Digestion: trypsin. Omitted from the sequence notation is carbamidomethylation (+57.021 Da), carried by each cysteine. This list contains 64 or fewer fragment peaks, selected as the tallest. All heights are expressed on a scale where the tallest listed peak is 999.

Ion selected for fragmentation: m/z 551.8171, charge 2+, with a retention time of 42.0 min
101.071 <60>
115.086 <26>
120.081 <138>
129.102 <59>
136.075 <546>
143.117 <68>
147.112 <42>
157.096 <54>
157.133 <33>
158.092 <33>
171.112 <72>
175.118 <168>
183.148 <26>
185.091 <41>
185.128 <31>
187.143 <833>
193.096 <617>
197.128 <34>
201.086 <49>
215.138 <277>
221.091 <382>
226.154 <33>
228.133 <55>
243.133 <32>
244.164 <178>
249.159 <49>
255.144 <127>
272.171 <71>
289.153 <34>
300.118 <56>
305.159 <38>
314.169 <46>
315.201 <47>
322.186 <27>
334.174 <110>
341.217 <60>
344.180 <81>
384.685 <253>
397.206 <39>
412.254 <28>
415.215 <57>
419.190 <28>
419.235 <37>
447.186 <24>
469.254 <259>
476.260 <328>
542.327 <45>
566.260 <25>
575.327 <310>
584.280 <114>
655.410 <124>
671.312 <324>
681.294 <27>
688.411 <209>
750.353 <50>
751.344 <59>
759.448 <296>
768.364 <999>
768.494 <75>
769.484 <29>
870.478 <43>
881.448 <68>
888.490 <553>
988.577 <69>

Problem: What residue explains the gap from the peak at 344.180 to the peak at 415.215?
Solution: A gap of 71.035 fits alanine (A), residue mass 71.037.

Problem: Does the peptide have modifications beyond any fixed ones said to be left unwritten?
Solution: No, none to report.

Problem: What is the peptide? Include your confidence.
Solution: TLEALVGFPR (firm)

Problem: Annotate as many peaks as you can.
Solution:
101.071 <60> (none)
115.086 <26> (none)
120.081 <138> (imm(F))
129.102 <59> (none)
136.075 <546> (none)
143.117 <68> (none)
147.112 <42> (none)
157.096 <54> (none)
157.133 <33> (none)
158.092 <33> (y1-NH3)
171.112 <72> (none)
175.118 <168> (y1)
183.148 <26> (none)
185.091 <41> (none)
185.128 <31> (none)
187.143 <833> (a2)
193.096 <617> (none)
197.128 <34> (b2-H2O)
201.086 <49> (none)
215.138 <277> (b2)
221.091 <382> (none)
226.154 <33> (none)
228.133 <55> (none)
243.133 <32> (none)
244.164 <178> (none)
249.159 <49> (none)
255.144 <127> (y2-NH3)
272.171 <71> (y2)
289.153 <34> (none)
300.118 <56> (none)
305.159 <38> (none)
314.169 <46> (int(LEA))
315.201 <47> (none)
322.186 <27> (none)
334.174 <110> (none)
341.217 <60> (int(ALVG))
344.180 <81> (b3)
384.685 <253> (none)
397.206 <39> (b4-H2O)
412.254 <28> (none)
415.215 <57> (b4)
419.190 <28> (none)
419.235 <37> (y3)
447.186 <24> (none)
469.254 <259> (none)
476.260 <328> (y4)
542.327 <45> (none)
566.260 <25> (none)
575.327 <310> (y5)
584.280 <114> (none)
655.410 <124> (none)
671.312 <324> (none)
681.294 <27> (none)
688.411 <209> (y6)
750.353 <50> (none)
751.344 <59> (none)
759.448 <296> (y7)
768.364 <999> (none)
768.494 <75> (none)
769.484 <29> (none)
870.478 <43> (y8-H2O)
881.448 <68> (none)
888.490 <553> (y8)
988.577 <69> (none)